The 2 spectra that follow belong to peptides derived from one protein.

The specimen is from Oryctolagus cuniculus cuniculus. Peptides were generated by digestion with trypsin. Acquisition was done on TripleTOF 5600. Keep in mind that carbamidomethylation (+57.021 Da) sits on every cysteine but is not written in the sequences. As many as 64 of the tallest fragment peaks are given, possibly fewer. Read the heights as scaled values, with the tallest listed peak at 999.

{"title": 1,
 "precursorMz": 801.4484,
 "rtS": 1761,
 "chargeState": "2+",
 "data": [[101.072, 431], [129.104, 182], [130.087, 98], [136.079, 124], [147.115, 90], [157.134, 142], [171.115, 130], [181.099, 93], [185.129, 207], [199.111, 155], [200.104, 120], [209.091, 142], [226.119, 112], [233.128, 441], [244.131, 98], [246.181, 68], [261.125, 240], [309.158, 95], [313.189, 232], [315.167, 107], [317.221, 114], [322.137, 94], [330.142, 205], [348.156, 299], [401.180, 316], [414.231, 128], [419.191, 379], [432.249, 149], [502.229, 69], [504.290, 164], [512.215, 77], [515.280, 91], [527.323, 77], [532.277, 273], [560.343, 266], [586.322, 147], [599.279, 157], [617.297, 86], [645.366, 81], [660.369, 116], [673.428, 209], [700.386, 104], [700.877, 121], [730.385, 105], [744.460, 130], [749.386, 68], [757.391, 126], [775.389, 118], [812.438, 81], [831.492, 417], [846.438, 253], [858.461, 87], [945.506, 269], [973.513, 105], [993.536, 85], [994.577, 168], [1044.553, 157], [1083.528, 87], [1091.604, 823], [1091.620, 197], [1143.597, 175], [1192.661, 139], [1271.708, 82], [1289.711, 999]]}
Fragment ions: 101.07 -> Q immonium | 129.10 -> y1-H2O | 130.09 -> y1-NH3 | 147.12 -> y1 | 157.13 -> a2 | 185.13 -> b2 | 246.18 -> y2 | 313.19 -> b3 | 315.17 -> internal KDA | 317.22 -> y3 | 348.16 -> internal PYS | 414.23 -> y4-H2O | 419.19 -> internal PYSA | 432.25 -> y4 | 532.28 -> internal PYSAI | 560.34 -> y5 | 617.30 -> internal PTPYSA | 645.37 -> y12^2 | 673.43 -> y6 | 700.39 -> y13-H2O^2 | 700.88 -> y13-NH3^2 | 744.46 -> y7 | 831.49 -> y8 | 1091.60 -> y10 | 1192.66 -> y11 | 1271.71 -> y12-H2O | 1289.71 -> y12
Top hit: LAQPTPYSAIKDAVK
Assignment confidence: firm

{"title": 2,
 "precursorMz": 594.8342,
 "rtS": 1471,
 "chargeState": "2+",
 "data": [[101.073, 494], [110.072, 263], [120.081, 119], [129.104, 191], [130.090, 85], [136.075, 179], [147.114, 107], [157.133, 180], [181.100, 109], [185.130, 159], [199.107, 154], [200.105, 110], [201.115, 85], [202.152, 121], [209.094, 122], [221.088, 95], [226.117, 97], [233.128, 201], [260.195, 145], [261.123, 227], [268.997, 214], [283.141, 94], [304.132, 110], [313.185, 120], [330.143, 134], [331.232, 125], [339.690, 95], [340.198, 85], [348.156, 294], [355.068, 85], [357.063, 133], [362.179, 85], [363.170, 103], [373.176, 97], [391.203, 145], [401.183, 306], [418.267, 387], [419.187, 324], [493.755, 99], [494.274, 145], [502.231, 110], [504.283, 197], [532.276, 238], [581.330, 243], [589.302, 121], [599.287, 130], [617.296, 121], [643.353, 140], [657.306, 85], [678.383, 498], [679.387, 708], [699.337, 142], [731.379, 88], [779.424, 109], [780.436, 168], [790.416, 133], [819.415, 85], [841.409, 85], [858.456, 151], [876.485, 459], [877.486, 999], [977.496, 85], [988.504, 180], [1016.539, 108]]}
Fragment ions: 129.10 -> y1-H2O | 136.08 -> Y immonium | 147.11 -> y1 | 157.13 -> a2 | 185.13 -> b2 | 260.20 -> y2 | 313.19 -> b3 | 330.14 -> internal PYS-H2O | 331.23 -> y3 | 339.69 -> y6^2 | 348.16 -> internal PYS | 418.27 -> y4 | 532.28 -> internal PYSAI | 581.33 -> y5 | 617.30 -> internal PTPYSA | 678.38 -> y6 | 779.42 -> y7 | 841.41 -> b8-NH3 | 858.46 -> y8-H2O | 876.49 -> y8
Top hit: LAQPTPYSAIK
Assignment confidence: firm

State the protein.
Glyceraldehyde-3-phosphate dehydrogenase, testis-specific (GAPDHS, A0A5F9C381).

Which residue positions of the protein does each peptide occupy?
LAQPTPYSAIK (361-371), LAQPTPYSAIKDAVK (361-375).

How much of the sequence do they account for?
A total of 15 of 644 residues (2%).